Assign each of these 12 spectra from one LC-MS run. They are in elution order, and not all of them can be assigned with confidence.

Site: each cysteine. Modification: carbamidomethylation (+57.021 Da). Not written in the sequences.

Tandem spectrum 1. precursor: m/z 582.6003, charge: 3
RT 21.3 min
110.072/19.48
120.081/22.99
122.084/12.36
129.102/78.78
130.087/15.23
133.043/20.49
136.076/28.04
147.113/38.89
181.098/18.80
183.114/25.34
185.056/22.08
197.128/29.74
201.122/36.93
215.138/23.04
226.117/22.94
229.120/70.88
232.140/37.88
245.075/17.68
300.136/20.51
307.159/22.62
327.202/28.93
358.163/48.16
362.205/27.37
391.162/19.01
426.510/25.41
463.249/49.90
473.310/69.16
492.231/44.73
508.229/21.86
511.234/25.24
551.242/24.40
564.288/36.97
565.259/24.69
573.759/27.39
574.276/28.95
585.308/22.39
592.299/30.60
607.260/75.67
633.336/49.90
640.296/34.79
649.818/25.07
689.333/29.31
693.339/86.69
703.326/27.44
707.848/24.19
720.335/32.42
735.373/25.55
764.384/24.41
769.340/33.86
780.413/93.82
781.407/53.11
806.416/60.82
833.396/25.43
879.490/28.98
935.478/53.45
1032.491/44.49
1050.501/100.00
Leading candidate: M[Oxidation]QHNLEQQIDACNK as its M+1 isotope, strong, 85%
Modifications: oxidation on M1 | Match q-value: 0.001
Ion assignments:
147.113,y1
492.231,y4
607.260,y5
640.296,b5
769.340,b6
130.087,y1-NH3
833.396,b7-CH4SO
110.072,imm H

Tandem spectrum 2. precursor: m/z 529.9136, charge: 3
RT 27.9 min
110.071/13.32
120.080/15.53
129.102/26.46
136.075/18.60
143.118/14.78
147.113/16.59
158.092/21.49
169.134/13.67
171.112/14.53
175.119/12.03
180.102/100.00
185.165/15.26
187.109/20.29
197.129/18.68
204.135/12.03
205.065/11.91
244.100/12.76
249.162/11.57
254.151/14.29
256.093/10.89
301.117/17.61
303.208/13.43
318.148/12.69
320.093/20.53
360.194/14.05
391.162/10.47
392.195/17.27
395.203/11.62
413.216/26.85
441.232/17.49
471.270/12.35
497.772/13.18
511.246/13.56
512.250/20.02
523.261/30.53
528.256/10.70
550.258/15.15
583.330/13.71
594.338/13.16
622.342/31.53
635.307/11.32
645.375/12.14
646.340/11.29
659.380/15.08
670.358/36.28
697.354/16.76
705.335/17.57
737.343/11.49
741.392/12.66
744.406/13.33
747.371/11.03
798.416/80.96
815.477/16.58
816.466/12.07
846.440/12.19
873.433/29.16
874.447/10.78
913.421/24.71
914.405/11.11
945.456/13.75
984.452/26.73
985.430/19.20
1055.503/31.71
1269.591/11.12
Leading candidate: IGM[Oxidation]DVAASEFCKDK as its M+1 isotope, very strong, 99%
Modifications: oxidation on M3 | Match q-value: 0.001
Ion assignments:
147.113,y1
550.258,y4
913.421,y7
984.452,y8
1055.503,y9
1269.591,y11
171.112,b2
318.148,b3
129.102,y1-H2O
187.109,y3-NH3²⁺
254.151,b3-CH4SO
697.354,b8-CH4SO
143.118,a2
120.080,imm F

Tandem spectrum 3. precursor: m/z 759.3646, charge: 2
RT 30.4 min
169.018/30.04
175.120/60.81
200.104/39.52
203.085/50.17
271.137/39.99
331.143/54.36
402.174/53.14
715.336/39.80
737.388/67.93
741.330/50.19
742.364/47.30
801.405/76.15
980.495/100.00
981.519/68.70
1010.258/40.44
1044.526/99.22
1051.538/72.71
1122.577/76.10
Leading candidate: MAQAAGWGVM[Oxidation]VSHR as its M+1 isotope, moderate, 80%
Ion assignments:
175.120,y1
801.405,y7
203.085,b2
331.143,b3
402.174,b4
1051.538,y10-CH4SO
1122.577,y11-CH4SO
200.104,internal AAG

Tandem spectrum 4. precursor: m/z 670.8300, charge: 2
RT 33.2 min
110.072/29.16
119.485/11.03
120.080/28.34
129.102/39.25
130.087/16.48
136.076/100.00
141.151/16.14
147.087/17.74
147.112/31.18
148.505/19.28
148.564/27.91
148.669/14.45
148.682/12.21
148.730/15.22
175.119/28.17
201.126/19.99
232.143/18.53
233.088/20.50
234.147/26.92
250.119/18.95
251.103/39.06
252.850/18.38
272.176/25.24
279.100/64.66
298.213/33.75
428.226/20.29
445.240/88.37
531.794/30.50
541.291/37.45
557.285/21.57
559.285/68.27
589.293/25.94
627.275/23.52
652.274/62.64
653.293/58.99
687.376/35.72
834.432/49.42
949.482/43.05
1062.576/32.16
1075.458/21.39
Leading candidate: YDLDFKNPNSK, very strong, 99%
Modifications: none | Error: +3.4 ppm | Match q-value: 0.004
Ion assignments:
147.112,y1
234.147,y2
445.240,y4
559.285,y5
687.376,y6
834.432,y7
949.482,y8
1062.576,y9
589.293,y10²⁺
279.100,b2
129.102,y1-H2O
130.087,y1-NH3
251.103,a2
120.080,imm F
136.076,imm Y

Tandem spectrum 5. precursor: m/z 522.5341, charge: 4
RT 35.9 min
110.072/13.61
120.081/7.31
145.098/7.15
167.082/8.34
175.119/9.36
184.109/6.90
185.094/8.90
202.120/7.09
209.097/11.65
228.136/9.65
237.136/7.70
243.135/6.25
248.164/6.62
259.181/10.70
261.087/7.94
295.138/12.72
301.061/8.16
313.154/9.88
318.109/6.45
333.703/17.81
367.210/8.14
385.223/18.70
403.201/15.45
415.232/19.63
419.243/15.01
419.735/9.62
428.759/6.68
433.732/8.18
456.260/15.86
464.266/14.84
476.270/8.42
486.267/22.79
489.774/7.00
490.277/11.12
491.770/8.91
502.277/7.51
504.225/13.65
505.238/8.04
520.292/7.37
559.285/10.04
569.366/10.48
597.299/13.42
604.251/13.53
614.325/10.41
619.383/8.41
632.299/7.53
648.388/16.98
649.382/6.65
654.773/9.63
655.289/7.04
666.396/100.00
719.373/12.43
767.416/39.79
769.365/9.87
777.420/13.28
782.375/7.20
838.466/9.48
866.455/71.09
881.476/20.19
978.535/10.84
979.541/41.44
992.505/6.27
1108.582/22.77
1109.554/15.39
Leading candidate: VQVHPTGFIEPSQPLAHTK as its M+1 isotope, very strong, 99%
Modifications: none | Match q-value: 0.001
Ion assignments:
248.164,y2
385.223,y3
456.260,y4
666.396,y6
333.703,y6²⁺
881.476,y8
978.535,y9
489.774,y9²⁺
228.136,b2
464.266,b4
866.455,b8
433.732,b8²⁺
979.541,b9
490.277,b9²⁺
1108.582,b10
367.210,y3-H2O
184.109,y3-H2O²⁺
648.388,y6-H2O
649.382,y6-NH3
777.420,y7-NH3
838.466,a8
167.082,internal PS-H2O
185.094,internal PS
237.136,internal VH
243.135,internal IE
313.154,internal PSQ
403.201,internal PTGF
419.243,internal PLAH
520.292,internal PLAHT
110.072,imm H
120.081,imm F

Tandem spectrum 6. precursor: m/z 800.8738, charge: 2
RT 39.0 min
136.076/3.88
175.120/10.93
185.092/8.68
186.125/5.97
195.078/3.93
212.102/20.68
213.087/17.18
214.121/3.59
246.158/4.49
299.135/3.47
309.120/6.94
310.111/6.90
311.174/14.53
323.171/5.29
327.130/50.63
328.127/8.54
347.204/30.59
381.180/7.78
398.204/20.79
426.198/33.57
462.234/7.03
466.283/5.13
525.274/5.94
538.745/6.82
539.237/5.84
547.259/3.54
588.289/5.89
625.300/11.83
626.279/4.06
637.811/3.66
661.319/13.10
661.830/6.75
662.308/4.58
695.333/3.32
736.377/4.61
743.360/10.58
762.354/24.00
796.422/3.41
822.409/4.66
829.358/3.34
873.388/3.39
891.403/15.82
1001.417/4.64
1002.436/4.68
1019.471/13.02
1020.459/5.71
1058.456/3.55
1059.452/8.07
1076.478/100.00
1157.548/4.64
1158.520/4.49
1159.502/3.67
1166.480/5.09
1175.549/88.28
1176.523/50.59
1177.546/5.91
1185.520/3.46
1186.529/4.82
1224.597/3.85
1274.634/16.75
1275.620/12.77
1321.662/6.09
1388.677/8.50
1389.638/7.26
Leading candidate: DPNVVGQEHYDTAR, very strong, 99%
Modifications: none | Error: +3.3 ppm | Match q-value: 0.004
Ion assignments:
175.120,y1
246.158,y2
347.204,y3
462.234,y4
625.300,y5
762.354,y6
891.403,y7
1019.471,y8
1076.478,y9
538.745,y9²⁺
1175.549,y10
1274.634,y11
637.811,y11²⁺
1388.677,y12
743.360,y13²⁺
213.087,b2
327.130,b3
426.198,b4
525.274,b5
873.388,y7-H2O
1002.436,y8-NH3
1058.456,y9-H2O
1059.452,y9-NH3
1157.548,y10-H2O
1158.520,y10-NH3
195.078,b2-H2O
309.120,b3-H2O
185.092,a2
299.135,a3
398.204,a4
186.125,internal NV-CO
212.102,internal PN
214.121,internal NV
311.174,internal PNV
136.076,imm Y

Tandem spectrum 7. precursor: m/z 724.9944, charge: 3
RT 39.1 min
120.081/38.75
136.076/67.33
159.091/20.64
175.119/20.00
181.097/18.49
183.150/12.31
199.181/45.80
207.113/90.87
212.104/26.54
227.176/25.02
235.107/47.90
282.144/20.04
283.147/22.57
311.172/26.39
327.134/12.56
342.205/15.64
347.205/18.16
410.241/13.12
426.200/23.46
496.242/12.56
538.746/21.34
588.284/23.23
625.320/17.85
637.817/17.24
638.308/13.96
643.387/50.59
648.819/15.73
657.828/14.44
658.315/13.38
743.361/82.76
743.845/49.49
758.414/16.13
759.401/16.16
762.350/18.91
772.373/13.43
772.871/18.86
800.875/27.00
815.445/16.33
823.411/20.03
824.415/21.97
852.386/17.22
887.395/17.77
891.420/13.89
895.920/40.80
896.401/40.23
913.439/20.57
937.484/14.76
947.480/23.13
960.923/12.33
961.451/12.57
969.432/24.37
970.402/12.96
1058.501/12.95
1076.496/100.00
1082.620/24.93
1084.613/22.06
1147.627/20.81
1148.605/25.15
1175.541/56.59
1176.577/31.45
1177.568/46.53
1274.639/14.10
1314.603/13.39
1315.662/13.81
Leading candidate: AYFSCTGAHTCTGDGAGLVAR as its M+1 isotope, very strong, 99%
Modifications: only the fixed ones | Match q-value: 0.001
Ion assignments:
175.119,y1
643.387,y7
758.414,y8
815.445,y9
1076.496,y11
1177.568,y12
1314.603,y13
772.373,y16²⁺
852.386,y17²⁺
969.432,y19²⁺
235.107,b2
1058.501,y11-H2O
648.819,y13-H2O²⁺
887.395,y18-NH3²⁺
960.923,y19-NH3²⁺
207.113,a2
120.081,imm F
136.076,imm Y
772.871,y16²⁺ isotope

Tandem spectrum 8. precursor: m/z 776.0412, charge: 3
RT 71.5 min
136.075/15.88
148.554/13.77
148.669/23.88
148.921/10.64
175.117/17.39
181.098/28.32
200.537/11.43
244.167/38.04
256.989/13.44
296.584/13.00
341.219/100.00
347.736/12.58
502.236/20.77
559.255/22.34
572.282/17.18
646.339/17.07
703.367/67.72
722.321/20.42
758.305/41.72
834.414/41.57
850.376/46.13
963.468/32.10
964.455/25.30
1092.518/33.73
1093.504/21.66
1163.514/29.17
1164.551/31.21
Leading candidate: M[Oxidation]PSAVGYQPTLAEEMGTLQER as its M+2 isotope, very strong, 98%
Modifications: oxidation on M1
Ion assignments:
175.117,y1
646.339,y5
703.367,y6
834.414,y7
963.468,y8
1092.518,y9
1163.514,y10
502.236,b5
559.255,b6
722.321,b7
850.376,b8
181.098,b2-CH4SO
136.075,imm Y

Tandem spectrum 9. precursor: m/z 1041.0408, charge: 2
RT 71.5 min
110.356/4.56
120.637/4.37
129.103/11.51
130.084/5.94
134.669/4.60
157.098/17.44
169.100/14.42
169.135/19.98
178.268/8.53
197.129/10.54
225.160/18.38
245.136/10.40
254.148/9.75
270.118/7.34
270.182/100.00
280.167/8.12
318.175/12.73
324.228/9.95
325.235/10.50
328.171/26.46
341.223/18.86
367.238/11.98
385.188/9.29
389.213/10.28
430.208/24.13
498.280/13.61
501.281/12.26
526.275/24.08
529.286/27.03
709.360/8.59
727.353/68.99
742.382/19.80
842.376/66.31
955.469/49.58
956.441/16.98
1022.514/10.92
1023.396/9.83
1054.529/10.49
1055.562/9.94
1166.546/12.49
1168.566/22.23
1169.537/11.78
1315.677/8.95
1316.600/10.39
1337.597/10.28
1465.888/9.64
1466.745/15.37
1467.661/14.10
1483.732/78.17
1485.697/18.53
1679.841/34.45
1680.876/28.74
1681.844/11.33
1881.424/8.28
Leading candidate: GVIMPVPAFNVIN[Deamidated]GGSHAGNK as its M+1 isotope, moderate, 80%
Ion assignments:
318.175,y3
389.213,y4
526.275,y5
727.353,y8
842.376,y9
955.469,y10
1054.529,y11
1168.566,y12
1483.732,y15
742.382,y15²⁺
1679.841,y17
157.098,b2
270.182,b3
498.280,b5
130.084,y1-NH3
129.103,a2
169.135,internal PV-CO
197.129,internal PV
328.171,internal MPV
430.208,internal PAFN

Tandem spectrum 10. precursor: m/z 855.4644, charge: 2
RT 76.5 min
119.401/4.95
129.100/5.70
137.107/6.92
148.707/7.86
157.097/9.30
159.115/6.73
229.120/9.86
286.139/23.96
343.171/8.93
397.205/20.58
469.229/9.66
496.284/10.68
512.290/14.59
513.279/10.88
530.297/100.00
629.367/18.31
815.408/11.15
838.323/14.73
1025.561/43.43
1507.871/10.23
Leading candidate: GDLGVELPLADVPGTQK as its M+1 isotope, strong, 90%
Modifications: none | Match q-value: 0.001
Ion assignments:
530.297,y5
629.367,y6
1025.561,y10
513.279,y10²⁺
286.139,b3
512.290,y5-H2O
157.097,internal GV
229.120,internal DL
397.205,internal PLAD

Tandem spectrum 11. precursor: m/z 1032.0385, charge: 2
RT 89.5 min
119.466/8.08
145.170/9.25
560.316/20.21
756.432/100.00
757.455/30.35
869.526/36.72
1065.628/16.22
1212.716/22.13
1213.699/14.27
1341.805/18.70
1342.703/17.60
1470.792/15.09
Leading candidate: NSVDLQEFM[Oxidation]ILPVGAGSIR as its M+1 isotope, weak, 60%
Ion assignments:
560.316,y6
756.432,y8
869.526,y9
1212.716,y12-CH4SO

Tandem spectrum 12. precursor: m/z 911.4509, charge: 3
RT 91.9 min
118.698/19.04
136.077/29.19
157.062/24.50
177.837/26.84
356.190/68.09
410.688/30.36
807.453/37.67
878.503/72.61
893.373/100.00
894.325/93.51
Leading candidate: INQVSVGSCTNSSYENIASFAELLK as its M+1 isotope, weak, 60%
Ion assignments:
807.453,y7
878.503,y8
356.190,b3
136.077,imm Y

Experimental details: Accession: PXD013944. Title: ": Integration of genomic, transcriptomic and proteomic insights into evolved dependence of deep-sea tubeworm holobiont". Metaproteomic profiling of the symbiont-bearing trophosome of a methane-seep tubeworm, integrated with symbiont genome and holobiont transcriptome data, to study host-symbiont interdependence. Trophosome tissue from three individuals served as replicates; there are no experimental treatment groups. Trophosome proteins extracted, separated by SDS-PAGE, in-gel trypsin digested; LC-MS/MS on LTQ Orbitrap; Mascot search against host and symbiont databases, emPAI quantitation. Experimental condition: organism: Paraescarpia echinospica with endosymbiont; material: trophosome; setting: deep-sea cold seep. The protein sample was treated with trypsin for digestion. MS instrument: LTQ Orbitrap.